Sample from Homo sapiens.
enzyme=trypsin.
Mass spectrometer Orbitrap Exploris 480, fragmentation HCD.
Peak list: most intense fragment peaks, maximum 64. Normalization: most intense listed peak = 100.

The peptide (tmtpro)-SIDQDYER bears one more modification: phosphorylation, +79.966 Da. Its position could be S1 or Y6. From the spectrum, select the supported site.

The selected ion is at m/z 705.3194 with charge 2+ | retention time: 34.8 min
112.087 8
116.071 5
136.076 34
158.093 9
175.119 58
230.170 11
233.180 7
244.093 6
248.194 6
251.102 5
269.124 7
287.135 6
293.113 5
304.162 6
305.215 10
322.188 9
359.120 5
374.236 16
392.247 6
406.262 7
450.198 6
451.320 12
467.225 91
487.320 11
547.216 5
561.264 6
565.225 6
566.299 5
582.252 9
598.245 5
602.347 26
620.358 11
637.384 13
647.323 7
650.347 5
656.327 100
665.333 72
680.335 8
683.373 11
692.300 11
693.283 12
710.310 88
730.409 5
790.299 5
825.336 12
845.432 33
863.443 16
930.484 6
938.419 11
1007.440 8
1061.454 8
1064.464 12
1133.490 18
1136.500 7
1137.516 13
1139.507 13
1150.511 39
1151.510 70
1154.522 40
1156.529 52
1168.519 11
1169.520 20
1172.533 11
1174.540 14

The site turns out to be S1: (tmtpro)-S(ph)IDQDYER. y3 at 467.225, y5 at 710.310 and y6 at 825.336 can be explained by S1 but not by Y6.

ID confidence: near certain, 99%
Explained peaks: 112.087 Imm-R-NH3; 136.076 Imm-Y; 158.093 y1-NH3; 175.119 y1; 244.093 int(DQ); 287.135 y2-NH3; 293.113 int(YE); 304.162 y2; 305.215 tag ion; 359.120 int(DQD); 450.198 y3-NH3; 467.225 y3; 487.320 b2-H3PO4; 565.225 y4-NH3; 582.252 y4; 602.347 b3-H3PO4; 656.327 parent-H3PO4 2+; 692.300 y5-H2O; 693.283 y5-NH3; 710.310 y5; 730.409 b4-H3PO4; 825.336 y6; 845.432 b5-H3PO4; 938.419 y7